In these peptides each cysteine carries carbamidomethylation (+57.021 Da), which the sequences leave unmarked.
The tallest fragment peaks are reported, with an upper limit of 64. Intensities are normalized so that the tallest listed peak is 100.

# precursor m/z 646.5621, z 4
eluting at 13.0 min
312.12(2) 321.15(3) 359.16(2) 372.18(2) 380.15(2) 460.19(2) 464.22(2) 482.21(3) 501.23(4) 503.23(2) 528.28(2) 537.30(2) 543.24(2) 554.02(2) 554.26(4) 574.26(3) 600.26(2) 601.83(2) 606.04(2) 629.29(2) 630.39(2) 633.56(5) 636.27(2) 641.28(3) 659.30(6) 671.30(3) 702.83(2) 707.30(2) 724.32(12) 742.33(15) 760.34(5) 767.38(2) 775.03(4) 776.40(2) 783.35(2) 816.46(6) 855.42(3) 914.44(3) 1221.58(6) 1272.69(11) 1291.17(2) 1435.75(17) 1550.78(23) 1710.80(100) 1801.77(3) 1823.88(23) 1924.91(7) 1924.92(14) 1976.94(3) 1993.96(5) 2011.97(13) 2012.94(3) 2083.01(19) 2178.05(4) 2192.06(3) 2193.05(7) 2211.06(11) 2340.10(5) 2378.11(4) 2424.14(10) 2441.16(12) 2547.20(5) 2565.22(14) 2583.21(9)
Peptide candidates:
* AATEQASTICDYAQEKGEVIRDK (prob. 99%)
Modified residues: only the fixed ones; Molecular formula: C107H175N31O41S; From protein: DUF883 domain-containing protein (Amuc_0162, B2ULW2); Location: 49-71; Measured neutral mass: 2582.219 Da
Annotation:
  359.16 TEQ internal
  501.23 b5
  537.30 y9 2+
  554.26 b6-H2O
  630.39 y5
  659.30 b7
  742.33 b8-H2O
  760.34 b8
  767.38 y13-NH3 2+
  816.46 y7
  855.42 b9-H2O
  1272.69 y11
  1435.75 y12
  1550.78 y13
  1710.80 y14
  1823.88 y15
  1924.92 y16
  1993.96 y17-H2O
  2011.97 y17
  2083.01 y18
  2193.05 y19-H2O
  2211.06 y19
  2340.10 y20
  2424.14 y21-NH3
  2441.16 y21

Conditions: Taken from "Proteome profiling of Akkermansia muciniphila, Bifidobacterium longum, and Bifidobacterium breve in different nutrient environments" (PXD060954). Source species: Akkermansia muciniphila ATCC BAA-835. Recorded for this sample: strain: ATCC BAA-835; treatment: monoculture; medium: BHI base medium; material: cell pellet; time: 24 h. For digestion, trypsin was used. Acquisition instrument: timsTOF Pro.